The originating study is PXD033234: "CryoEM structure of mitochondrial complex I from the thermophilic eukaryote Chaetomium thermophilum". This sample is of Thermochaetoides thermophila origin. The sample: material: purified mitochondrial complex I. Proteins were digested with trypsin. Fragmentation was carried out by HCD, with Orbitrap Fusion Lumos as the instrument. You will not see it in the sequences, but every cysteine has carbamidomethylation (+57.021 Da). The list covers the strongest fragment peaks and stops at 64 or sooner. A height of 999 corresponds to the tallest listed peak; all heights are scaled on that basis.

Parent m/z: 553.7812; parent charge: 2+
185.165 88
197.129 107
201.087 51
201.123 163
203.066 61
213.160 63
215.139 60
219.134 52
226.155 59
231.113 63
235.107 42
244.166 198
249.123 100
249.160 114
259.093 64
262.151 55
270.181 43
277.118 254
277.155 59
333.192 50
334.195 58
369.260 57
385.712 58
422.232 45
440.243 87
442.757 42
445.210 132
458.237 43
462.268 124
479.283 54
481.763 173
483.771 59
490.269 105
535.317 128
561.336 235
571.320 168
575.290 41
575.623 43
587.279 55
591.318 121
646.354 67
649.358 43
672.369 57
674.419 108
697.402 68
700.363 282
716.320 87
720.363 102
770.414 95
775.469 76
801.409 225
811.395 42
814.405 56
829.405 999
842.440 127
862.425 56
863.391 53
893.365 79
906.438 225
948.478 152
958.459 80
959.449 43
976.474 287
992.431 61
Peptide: TVWETPVM[Oxidation]K
ID confidence: confident
Chemical formula: C50H79N11O15S
Error: +0.1 ppm
Share of listed intensity explained: 17%
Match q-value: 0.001
Order taken from the database: T1-V2, P6-K9
Fragment assignments:
201.12 b2
277.12 y2-NH3
445.21 y7-NH3²⁺
490.27 y4
591.32 y5
720.36 y6
842.44 y7-CH4SO
906.44 y7